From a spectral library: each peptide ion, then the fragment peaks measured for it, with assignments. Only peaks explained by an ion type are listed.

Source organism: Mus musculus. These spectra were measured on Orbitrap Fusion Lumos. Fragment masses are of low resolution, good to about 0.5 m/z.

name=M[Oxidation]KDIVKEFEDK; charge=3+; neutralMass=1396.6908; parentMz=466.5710
pk 129.14 100 [y1-H2O]
pk 147.11 28 [y1]
pk 245.11 14 [y2-NH3]
pk 262.20 24 [y2]
pk 276.18 15 [b2]
pk 373.17 14 [b3-H2O or y3-H2O]
pk 391.20 24 [y3 or b3]
pk 398.21 13 [y6^2]
pk 538.20 15 [y4]
Est. probability: 0.99

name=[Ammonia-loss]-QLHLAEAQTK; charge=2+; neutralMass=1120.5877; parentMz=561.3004
pk 129.06 30 [y1-H2O]
pk 147.14 23 [y1]
pk 208.14 22 [b2-NH3]
pk 230.17 12 [y2-H2O]
pk 248.19 26 [y2]
pk 334.16 27 [a3]
pk 362.16 100 [b3]
pk 363.09 25 [b3 13C]
pk 429.21 14 [y4-H2O]
pk 447.24 34 [y4]
pk 449.41 15 [y8^2]
pk 475.21 33 [b4]
pk 476.22 8 [b4 13C]
pk 518.27 10 [a5]
pk 546.31 25 [b5]
pk 576.29 10 [y5]
pk 647.33 37 [y6]
pk 648.32 10 [y6 13C]
pk 675.30 20 [b6]
pk 676.31 10 [b6 13C]
pk 746.38 11 [b7]
pk 760.39 26 [y7]
Est. probability: 0.99

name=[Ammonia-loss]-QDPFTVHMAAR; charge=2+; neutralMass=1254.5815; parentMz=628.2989
pk 175.12 30 [y1]
pk 229.15 11 [y2-NH3]
pk 246.14 11 [y2]
pk 293.26 38 [y5^2]
pk 317.18 20 [y3]
pk 324.14 49 [b3]
pk 393.37 12 [y7^2]
pk 443.17 14 [a4]
pk 448.20 54 [y4]
pk 449.16 10 [y4 13C]
pk 466.76 15 [y8^2]
pk 471.19 11 [b4]
pk 515.27 21 [y9^2]
pk 554.14 22 [b5-H2O]
pk 568.20 12 [y5-NH3]
pk 572.18 11 [b5]
pk 585.23 100 [y5]
pk 586.23 33 [y5 13C]
pk 684.27 50 [y6]
pk 685.32 14 [y6 13C]
pk 785.36 63 [y7]
pk 786.29 24 [y7 13C]
pk 932.35 21 [y8]
pk 933.43 13 [y8 13C]
Est. probability: 0.99